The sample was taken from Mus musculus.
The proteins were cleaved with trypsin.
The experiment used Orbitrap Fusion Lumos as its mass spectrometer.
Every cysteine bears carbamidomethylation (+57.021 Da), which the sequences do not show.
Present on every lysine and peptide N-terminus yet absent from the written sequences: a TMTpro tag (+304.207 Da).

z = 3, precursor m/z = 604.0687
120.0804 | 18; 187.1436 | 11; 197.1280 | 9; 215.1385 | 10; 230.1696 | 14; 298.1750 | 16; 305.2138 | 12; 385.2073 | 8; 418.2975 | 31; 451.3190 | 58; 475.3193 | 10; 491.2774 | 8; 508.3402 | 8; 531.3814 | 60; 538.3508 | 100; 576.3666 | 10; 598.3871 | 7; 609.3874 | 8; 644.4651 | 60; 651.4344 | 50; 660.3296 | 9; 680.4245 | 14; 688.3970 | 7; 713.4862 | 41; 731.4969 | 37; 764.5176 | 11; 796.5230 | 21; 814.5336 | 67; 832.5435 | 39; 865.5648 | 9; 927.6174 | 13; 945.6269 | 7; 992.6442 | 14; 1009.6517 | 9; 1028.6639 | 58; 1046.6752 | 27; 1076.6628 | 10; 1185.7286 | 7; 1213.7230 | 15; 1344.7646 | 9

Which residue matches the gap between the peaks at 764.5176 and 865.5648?
A difference of 101.0472 is observed; it matches threonine (T), residue mass 101.0477.

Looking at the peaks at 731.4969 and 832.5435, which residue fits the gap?
The separation is 101.0466, consistent with threonine (T) at residue mass 101.0477.

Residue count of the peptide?
A total of 11 residues.

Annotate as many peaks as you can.
y2 (538.3508); b5-H2O (814.5336); b3 (644.4651); b2 (531.3814); y1 (451.3190); b7-H2O (1028.6639); y3 (651.4344); b4-H2O (713.4862); b5 (832.5435); b4 (731.4969); b1 (418.2975); b7 (1046.6752); b6-H2O (927.6174); cleaved tag (305.2138); y4 (764.5176); TL-CO internal (187.1436); TL internal (215.1385); TL-H2O internal (197.1280); y5 (865.5648); precursor-NH3^3 (598.3871); b6 (945.6269)

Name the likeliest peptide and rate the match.
- LLLSTLTLLSK (confident, 99%)

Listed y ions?
y1, y2, y3, y4 and y5.

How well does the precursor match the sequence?
Expected m/z 604.0685; deviation +0.4 ppm.

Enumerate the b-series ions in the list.
b1, b2, b3, b4, b5, b6 and b7.

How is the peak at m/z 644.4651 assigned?
m/z 644.4651 is b3: the first 3 residues (LLL), charge 1+.